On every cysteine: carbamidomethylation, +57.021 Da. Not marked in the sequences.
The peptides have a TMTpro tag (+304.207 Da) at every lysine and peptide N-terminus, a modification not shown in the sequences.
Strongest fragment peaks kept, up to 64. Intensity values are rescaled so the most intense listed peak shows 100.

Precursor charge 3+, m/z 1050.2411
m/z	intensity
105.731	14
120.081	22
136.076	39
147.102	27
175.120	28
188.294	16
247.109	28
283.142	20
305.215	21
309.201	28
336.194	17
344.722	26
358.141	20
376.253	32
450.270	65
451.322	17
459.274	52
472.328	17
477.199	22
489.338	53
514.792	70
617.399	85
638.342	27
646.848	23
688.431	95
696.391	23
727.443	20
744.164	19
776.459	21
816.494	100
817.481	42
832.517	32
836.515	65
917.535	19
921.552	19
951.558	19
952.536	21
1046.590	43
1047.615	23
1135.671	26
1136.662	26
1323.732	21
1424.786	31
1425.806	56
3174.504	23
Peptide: AIQAQTEYTVMAITGMAIDNHLLALR (99%)
PTMs: only the fixed ones; Molecular formula: C132[13C]7H231N35[15N]2O41S2; Theoretical neutral mass: 3147.6745 Da; Backbone bonds with an ion: 13 of 25; Taxon: Mus musculus; Neutral mass: 3147.701 Da; Stretches of unproven order: Y8-I13, G15-M16, A17-D19, N20-L22, L23-L25
Fragment ions:
105.731	14	unassigned
120.081	22	unassigned
136.076	39	Y immonium
147.102	27	unassigned
175.120	28	y1
188.294	16	unassigned
247.109	28	unassigned
283.142	20	unassigned
305.215	21	intact tag
309.201	28	unassigned
336.194	17	unassigned
344.722	26	unassigned
358.141	20	unassigned
376.253	32	b1
450.270	65	unassigned
451.322	17	unassigned
459.274	52	unassigned
472.328	17	y4
477.199	22	unassigned
489.338	53	b2
514.792	70	unassigned
617.399	85	b3
638.342	27	unassigned
646.848	23	unassigned
688.431	95	b4
696.391	23	unassigned
727.443	20	unassigned
744.164	19	unassigned
776.459	21	unassigned
816.494	100	b5
817.481	42	unassigned
832.517	32	unassigned
836.515	65	y7
917.535	19	b6
921.552	19	unassigned
951.558	19	unassigned
952.536	21	unassigned
1046.590	43	b7
1047.615	23	y9-NH3
1135.671	26	y10
1136.662	26	unassigned
1323.732	21	y12
1424.786	31	y13
1425.806	56	unassigned
3174.504	23	unassigned

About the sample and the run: The sample analysed here came from Mus musculus. Conditions of this sample: material: medial prefrontal cortex. Proteins were proteolysed with trypsin. Which instrument? Orbitrap Fusion Lumos.